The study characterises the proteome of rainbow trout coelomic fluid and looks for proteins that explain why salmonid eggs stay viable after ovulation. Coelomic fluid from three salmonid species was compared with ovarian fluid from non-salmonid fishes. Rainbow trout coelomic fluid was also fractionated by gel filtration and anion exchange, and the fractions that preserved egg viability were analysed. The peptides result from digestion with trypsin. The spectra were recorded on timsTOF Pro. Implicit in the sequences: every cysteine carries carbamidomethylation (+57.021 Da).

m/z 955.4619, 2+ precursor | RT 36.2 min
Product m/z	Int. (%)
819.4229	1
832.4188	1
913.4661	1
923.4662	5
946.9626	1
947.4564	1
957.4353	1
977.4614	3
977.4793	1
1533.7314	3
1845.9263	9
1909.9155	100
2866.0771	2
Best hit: FVETVDKNPSAM(ox)AELDK
Chance of being right: 60%
Neutral mass: 1908.909 Da
Peak annotations: y9 (977.4614), b7 (819.4229), y9-CH4SO (913.4661), parent-CH4SO^2 (923.4662), parent-NH3^2 (946.9626), parent (1909.9155), parent-NH3^2 iso1 (947.4564)